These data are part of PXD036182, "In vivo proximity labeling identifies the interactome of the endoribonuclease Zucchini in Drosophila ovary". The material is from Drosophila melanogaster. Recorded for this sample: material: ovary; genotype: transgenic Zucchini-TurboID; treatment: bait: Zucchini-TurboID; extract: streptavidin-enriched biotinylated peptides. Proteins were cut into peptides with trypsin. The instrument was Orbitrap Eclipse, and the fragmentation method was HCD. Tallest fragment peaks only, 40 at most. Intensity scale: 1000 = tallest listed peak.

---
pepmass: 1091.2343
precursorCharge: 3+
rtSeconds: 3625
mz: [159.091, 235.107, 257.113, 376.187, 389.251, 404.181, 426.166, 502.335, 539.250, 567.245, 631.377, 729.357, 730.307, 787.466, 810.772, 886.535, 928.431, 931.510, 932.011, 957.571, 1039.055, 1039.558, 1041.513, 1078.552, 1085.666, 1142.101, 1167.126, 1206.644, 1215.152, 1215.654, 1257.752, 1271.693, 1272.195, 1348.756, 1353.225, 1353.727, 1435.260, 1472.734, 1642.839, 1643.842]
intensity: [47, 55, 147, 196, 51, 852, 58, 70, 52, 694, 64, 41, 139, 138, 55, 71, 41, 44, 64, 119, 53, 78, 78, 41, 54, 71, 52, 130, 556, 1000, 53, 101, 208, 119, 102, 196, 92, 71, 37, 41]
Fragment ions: 1215.65 (y23^2+ isotope), 404.18 (b3), 567.25 (b4), 1215.15 (y23^2+), 1272.20 (y24^2+ isotope), 1353.73 (y25^2+ isotope), 376.19 (a3), 257.11 (b2), 730.31 (b5), 787.47 (y7), 1206.64 (y23-17^2+), 957.57 (y9), 1353.23 (y25^2+), 1271.69 (y24^2+), 886.54 (y8), 502.34 (y4), 631.38 (y5), 426.17 (internal DFY), 1085.67 (y10), 1257.75 (y12), 539.25 (a4), 389.25 (y3)
First choice: [+42.0106]-VDFYYLPGSSPC[+57.0215]RSVIMTAKAVGVELNKK [strong, 90%]
PTMs: acetylation on the N-terminus and carbamidomethylation on C12
Error: +0.9 ppm
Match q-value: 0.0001
Precursor neutral mass: 3270.681 Da
Residues the ladder does not order: V1-D2, P7-M17, T18-A19, G23-V24, N27-K29